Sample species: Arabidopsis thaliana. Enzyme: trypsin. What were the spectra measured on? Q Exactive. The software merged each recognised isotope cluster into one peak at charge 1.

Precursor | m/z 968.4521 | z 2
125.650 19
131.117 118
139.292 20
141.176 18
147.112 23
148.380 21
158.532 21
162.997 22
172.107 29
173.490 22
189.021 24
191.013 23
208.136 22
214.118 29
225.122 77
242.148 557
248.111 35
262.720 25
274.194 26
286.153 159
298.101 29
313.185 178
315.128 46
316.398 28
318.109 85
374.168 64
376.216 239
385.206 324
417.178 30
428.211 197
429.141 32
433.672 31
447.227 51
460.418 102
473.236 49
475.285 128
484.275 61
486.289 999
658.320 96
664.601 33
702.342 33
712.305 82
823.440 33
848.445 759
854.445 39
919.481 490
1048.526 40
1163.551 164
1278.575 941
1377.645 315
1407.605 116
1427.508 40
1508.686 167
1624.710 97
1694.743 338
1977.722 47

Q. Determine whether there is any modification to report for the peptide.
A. Negative.

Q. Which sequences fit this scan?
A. IQADMVDDEAPFEVSAAK
Probability: 0.99
Runners-up: none close

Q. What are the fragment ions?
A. 147.112: y1 +K | 376.216: y4 +SAA | 475.285: y5 +V | 848.445: y8 +PFE | 919.481: y9 +A | 1048.526: y10 +E | 1163.551: y11 +D | 1278.575: y12 +D | 1377.645: y13 +V | 1508.686: y14 +M | 1694.743: y16 +AD | 242.148: b2 +IQ | 313.185: b3 +A | 428.211: b4 +D | 658.320: b6 +MV | 225.122: b2-NH3 | 315.128: int. QAD | 318.109: int. ADM | 374.168: int. PFE | 417.178: int. ADMV | 473.236: int. PFEV

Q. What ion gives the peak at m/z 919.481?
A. The peak at m/z 919.481 comes from y9, that is, the last 9 residues (APFEVSAAK), charge 1+.

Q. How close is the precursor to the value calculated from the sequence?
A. Computed m/z 968.4539, giving -1.8 ppm error.